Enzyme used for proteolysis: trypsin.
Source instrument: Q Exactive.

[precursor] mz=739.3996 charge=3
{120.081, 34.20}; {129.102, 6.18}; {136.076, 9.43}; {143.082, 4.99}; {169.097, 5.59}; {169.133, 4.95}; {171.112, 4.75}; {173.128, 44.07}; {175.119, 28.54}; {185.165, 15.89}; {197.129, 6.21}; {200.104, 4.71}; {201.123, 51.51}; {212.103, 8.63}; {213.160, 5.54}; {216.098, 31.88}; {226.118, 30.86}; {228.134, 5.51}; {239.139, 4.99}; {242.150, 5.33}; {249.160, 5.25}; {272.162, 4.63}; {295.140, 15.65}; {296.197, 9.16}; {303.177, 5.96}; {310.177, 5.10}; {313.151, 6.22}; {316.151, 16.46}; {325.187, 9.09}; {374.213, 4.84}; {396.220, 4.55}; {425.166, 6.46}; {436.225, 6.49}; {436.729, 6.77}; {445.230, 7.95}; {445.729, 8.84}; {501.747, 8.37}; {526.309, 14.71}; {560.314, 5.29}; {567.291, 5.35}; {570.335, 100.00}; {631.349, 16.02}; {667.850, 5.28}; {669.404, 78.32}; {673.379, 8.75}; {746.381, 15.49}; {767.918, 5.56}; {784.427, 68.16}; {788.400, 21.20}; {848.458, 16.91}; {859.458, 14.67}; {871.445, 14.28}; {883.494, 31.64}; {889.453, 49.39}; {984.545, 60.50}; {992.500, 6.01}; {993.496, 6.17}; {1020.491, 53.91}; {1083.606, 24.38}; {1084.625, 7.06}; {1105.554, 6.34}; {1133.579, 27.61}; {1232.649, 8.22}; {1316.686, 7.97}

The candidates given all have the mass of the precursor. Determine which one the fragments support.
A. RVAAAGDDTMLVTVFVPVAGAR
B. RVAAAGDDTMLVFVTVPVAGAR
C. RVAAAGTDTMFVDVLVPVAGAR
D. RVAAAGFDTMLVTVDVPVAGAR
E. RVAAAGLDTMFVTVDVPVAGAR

Answer: D

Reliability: 0.99
Fragment matches: 120.081 is b2-NH3(2+) | 143.082 is AA internal | 169.133 is VP-CO internal | 171.112 is VA internal | 173.128 is VT-CO internal | 175.119 is y1 | 185.165 is LV-CO internal | 197.129 is VP internal | 200.104 is AAG internal | 201.123 is VT internal | 213.160 is LV internal | 228.134 is VAG internal | 242.150 is VAA internal | 296.197 is VPV internal | 303.177 is y3 | 316.151 is TVD internal | 325.187 is PVAG internal | 374.213 is y4 | 396.220 is PVAGA internal | 436.225 is b9-H2O(2+) | 436.729 is b9-H2O(2+) M+1 | 445.230 is b9(2+) | 445.729 is b9(2+) M+1 | 501.747 is b10-H2O(2+) | 526.309 is b6 | 567.291 is b11(2+) | 570.335 is y6 | 669.404 is y7 | 673.379 is b7 | 784.427 is y8 | 788.400 is b8 | 871.445 is b9-H2O | 883.494 is y9 | 889.453 is b9 | 984.545 is y10 | 992.500 is a10 | 993.496 is a10 M+1 | 1020.491 is b10 | 1083.606 is y11 | 1084.625 is y11 M+1 | 1133.579 is b11 | 1232.649 is b12